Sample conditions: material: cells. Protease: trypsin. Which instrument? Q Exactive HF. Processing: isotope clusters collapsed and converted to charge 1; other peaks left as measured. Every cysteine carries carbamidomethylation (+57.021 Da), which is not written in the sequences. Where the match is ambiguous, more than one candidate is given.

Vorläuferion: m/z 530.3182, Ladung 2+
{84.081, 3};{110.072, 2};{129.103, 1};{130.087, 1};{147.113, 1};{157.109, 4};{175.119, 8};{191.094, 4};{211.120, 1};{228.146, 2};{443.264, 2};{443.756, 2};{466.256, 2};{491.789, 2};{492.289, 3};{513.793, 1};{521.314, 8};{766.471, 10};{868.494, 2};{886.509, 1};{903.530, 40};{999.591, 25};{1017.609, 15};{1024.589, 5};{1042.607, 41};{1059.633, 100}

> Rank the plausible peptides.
{"RAPLRPGHR": "98%"}

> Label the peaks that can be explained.
1059.63 -> precursor, 903.53 -> y8, 175.12 -> y1, 521.31 -> precursor-18^2+, 157.11 -> y1-18, 466.26 -> y4, 443.26 -> b8^2+, 110.07 -> imm(H), 868.49 -> b8-17, 228.15 -> b2, 443.76 -> y8-17^2+, 211.12 -> b2-17, 886.51 -> y8-17

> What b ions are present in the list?
b2 and b8.

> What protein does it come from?
beta-N-acetylhexosaminidase (exo I2, A0ABY3Z5X8), residues 131 to 139.